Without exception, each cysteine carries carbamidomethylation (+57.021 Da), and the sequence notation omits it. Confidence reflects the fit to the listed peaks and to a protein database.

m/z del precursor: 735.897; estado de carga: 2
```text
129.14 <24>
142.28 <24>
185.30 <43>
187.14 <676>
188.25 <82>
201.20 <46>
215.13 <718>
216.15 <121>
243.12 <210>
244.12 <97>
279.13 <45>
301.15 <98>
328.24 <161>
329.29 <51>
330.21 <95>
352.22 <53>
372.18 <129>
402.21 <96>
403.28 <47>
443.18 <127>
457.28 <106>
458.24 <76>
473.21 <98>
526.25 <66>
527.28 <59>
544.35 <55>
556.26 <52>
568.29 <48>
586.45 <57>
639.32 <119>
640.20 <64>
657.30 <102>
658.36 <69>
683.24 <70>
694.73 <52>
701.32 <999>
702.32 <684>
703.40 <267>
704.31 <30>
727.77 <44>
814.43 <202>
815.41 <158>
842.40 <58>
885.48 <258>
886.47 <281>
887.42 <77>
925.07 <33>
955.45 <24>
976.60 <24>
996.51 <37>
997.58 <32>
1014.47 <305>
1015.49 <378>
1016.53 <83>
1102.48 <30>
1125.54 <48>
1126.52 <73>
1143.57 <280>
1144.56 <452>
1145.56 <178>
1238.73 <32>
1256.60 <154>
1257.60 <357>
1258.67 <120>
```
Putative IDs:
  TIIEEAIPMATGPK 0.99
Modifications: none; Monoisotopic mass: 1469.7800 Da; Intensity explained: 51%; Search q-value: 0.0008
Marked peaks:
```text
129.14 <24> (y1-18)
142.28 <24> (?)
185.30 <43> (?)
187.14 <676> (a2)
188.25 <82> (?)
201.20 <46> (?)
215.13 <718> (b2)
216.15 <121> (?)
243.12 <210> (?)
244.12 <97> (y2)
279.13 <45> (?)
301.15 <98> (y3)
328.24 <161> (b3)
329.29 <51> (?)
330.21 <95> (?)
352.22 <53> (?)
372.18 <129> (?)
402.21 <96> (y4)
403.28 <47> (?)
443.18 <127> (y9(2+))
457.28 <106> (b4)
458.24 <76> (?)
473.21 <98> (y5)
526.25 <66> (?)
527.28 <59> (?)
544.35 <55> (?)
556.26 <52> (?)
568.29 <48> (b5-18)
586.45 <57> (?)
639.32 <119> (b6-18)
640.20 <64> (b6-18 isotope)
657.30 <102> (b6)
658.36 <69> (?)
683.24 <70> (?)
694.73 <52> (?)
701.32 <999> (y7)
702.32 <684> (?)
703.40 <267> (?)
704.31 <30> (?)
727.77 <44> (?)
814.43 <202> (y8)
815.41 <158> (?)
842.40 <58> (?)
885.48 <258> (y9)
886.47 <281> (?)
887.42 <77> (?)
925.07 <33> (?)
955.45 <24> (?)
976.60 <24> (?)
996.51 <37> (y10-18)
997.58 <32> (?)
1014.47 <305> (y10)
1015.49 <378> (?)
1016.53 <83> (?)
1102.48 <30> (?)
1125.54 <48> (y11-18)
1126.52 <73> (y11-17)
1143.57 <280> (y11)
1144.56 <452> (?)
1145.56 <178> (?)
1238.73 <32> (y12-18)
1256.60 <154> (y12)
1257.60 <357> (?)
1258.67 <120> (?)
```

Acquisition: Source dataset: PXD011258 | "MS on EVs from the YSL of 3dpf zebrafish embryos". Material from Danio rerio was analysed. Sample conditions: material: extracellular vesicles. Proteins were subjected to digestion with trypsin. MS instrument: LTQ Orbitrap | fragmentation: HCD. MS2 resolution: low (0.5 m/z tolerance).